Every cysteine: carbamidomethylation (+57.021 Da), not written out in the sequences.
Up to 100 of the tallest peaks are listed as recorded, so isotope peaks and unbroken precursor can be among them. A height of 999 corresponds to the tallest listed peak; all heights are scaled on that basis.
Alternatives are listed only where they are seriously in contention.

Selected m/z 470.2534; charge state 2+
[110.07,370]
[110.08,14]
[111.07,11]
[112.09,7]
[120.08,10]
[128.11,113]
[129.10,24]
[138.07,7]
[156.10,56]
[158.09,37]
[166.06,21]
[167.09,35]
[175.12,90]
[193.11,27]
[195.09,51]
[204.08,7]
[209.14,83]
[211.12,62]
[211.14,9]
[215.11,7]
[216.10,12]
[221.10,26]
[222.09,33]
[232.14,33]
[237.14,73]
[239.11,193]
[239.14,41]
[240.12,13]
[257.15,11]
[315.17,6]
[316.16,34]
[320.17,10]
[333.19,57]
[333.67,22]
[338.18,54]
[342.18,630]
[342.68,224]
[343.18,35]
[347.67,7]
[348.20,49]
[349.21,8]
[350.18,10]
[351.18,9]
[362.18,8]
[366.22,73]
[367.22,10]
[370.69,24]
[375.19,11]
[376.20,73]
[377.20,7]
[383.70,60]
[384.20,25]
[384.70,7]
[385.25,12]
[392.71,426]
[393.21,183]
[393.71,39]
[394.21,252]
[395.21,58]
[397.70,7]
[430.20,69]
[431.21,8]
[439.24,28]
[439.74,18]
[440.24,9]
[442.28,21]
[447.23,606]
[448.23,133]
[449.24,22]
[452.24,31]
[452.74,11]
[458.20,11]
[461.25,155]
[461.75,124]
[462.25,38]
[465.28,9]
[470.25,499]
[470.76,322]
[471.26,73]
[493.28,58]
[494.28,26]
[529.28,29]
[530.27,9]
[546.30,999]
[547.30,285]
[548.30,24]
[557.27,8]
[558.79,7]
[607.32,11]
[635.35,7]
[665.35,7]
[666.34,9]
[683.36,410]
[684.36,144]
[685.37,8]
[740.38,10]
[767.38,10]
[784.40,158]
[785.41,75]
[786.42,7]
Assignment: [Acetyl]-LTHVNTGR
Reliability: almost certain, 99%
Mass error: -1.2 ppm
Bonds covered: 7 of 7
Observed mass: 938.492 Da
Interpreted peaks:
y1 +R: 175.12
y2 +G: 232.14
y3 +T: 333.19
y4 +N: 447.23
y5 +V: 546.30
y6 +H: 683.36
y6^2+: 342.18
y7 +T: 784.40
y7^2+: 392.71
b1 +[Acetyl]-L: 156.10
b2 +T: 257.15
b3 +H: 394.21
b4 +V: 493.28
b5 +N: 607.32
y1-NH3: 158.09
y2-NH3: 215.11
y3-NH3: 316.16
y4-NH3: 430.20
y5-NH3: 529.28
y6-H2O: 665.35
y6-NH3: 666.34
y6-NH3^2+: 333.67
y7-NH3: 767.38
y7-H2O^2+: 383.70
y7-NH3^2+: 384.20
b2-H2O: 239.14
b3-H2O: 376.20
a1: 128.11
a3: 366.22
p-H2O^2+: 461.25
p^2+: 470.25
internal-HV-CO: 209.14
internal-TH-CO: 211.12
internal-NT: 216.10
internal-TH-H2O: 221.10
internal-HV: 237.14
internal-TH: 239.11
internal-VNT: 315.17
internal-THV-H2O: 320.17
internal-THV: 338.18
internal-HVN: 351.18
immonium H: 110.07
immonium R-NH3: 112.09
immonium H 13C: 111.07
internal-TH 13C: 240.12
y6^2+ 13C: 342.68
y6^2+ 13C2: 343.18
a3 13C: 367.22
b3-H2O 13C: 377.20
y7-NH3^2+ 13C: 384.70
y7^2+ 13C: 393.21
y7^2+ 13C2: 393.71
b3 13C: 395.21
y4-NH3 13C: 431.21
y4 13C: 448.23
p-H2O^2+ 13C: 461.75
p-H2O^2+ 13C2: 462.25
p^2+ 13C: 470.76
p^2+ 13C2: 471.26
b4 13C: 494.28
y5 13C: 547.30
y5 13C2: 548.30
y6 13C: 684.36
y6 13C2: 685.37
y7 13C: 785.41
y7 13C2: 786.42

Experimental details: Species sampled: Homo sapiens. Digested with trypsin. MS/MS fragmentation: HCD.